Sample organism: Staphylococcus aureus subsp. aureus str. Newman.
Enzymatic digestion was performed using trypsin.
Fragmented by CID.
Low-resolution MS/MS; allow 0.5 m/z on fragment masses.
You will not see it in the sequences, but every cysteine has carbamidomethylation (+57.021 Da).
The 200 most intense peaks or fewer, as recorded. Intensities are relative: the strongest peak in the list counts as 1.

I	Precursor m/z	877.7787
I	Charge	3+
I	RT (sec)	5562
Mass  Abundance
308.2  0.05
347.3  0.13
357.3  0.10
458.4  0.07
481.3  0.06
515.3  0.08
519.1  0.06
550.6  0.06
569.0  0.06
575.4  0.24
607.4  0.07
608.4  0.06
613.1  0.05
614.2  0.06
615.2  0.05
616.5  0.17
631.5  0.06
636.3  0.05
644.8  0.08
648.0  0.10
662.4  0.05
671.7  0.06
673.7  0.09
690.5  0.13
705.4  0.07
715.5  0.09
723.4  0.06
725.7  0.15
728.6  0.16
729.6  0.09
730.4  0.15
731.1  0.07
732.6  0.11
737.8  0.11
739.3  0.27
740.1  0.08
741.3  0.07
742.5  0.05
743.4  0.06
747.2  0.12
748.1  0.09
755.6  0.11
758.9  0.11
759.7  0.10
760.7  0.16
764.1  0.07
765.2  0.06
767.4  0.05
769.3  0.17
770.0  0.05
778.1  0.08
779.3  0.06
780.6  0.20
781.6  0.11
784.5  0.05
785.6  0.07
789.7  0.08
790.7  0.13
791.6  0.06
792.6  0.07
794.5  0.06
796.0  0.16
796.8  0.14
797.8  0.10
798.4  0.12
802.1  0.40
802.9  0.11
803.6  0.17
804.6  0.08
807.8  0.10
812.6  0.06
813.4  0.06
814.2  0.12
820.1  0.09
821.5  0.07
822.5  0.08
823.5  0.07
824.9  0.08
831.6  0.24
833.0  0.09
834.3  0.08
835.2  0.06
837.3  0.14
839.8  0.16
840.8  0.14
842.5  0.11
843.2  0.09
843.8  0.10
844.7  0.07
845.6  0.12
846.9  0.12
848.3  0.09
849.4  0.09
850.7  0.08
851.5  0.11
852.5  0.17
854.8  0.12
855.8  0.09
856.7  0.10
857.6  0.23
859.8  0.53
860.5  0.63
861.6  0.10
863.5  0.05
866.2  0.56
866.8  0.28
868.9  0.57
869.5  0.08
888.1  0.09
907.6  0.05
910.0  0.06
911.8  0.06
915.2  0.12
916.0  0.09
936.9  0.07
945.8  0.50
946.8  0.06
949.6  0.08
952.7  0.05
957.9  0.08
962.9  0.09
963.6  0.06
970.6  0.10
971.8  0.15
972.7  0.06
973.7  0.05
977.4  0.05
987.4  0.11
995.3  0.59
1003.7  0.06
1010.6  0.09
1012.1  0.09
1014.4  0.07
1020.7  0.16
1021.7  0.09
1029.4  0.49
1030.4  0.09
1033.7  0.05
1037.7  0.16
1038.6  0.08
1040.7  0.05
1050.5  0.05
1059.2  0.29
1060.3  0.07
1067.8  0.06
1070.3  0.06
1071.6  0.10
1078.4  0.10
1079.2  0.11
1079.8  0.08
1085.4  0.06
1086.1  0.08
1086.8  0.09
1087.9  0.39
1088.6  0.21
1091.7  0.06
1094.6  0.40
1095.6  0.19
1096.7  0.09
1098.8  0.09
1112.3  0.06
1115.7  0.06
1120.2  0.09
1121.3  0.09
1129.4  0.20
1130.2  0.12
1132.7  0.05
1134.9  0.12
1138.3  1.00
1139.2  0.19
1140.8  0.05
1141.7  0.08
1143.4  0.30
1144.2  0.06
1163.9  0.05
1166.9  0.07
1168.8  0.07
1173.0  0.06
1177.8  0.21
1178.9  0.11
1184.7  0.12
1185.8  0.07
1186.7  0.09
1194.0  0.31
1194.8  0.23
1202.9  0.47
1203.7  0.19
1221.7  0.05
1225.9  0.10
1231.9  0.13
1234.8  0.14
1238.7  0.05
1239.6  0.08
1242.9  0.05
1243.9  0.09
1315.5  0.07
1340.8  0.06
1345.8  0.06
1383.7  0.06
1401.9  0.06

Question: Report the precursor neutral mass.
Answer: Using (m/z − 1.00728) × 3, the mass is 2630.314 Da.

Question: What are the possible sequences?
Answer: NLETGKVDITSQNHGYAIDIDSLK [0.99]

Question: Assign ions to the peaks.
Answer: 347.3 is y3, 357.3 is b3, 458.4 is b4, 515.3 is b5, 575.4 is y5, 673.7 is y12++, 690.5 is y6, 742.5 is b7, 769.3 is b14++, 802.1 is y22+++, 803.6 is y7, 804.6 is y7 M+1, 831.6 is y15++, 888.1 is y16++, 915.2 is b17++, 945.8 is y17++, 970.6 is b9, 971.8 is b18++, 995.3 is y18++, 1029.4 is b19++, 1037.7 is y9, 1038.6 is y9 M+1, 1059.2 is y19++, 1071.6 is b10, 1087.9 is y20++, 1094.6 is y10, 1095.6 is y10 M+1, 1138.3 is y21++, 1143.4 is b21++, 1186.7 is b22++, 1202.9 is y22++, 1231.9 is y11, 1345.8 is y12

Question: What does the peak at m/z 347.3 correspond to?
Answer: That peak, m/z 347.3, is y3: the last 3 residues (SLK), charge 1+.

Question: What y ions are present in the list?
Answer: y3, y5, y6, y7, y9, y10, y11, y12, y15, y16, y17, y18, y19, y20, y21 and y22.

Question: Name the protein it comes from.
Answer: Carbamoyl phosphate synthase small chain (carA, P63729), residues 278 to 301.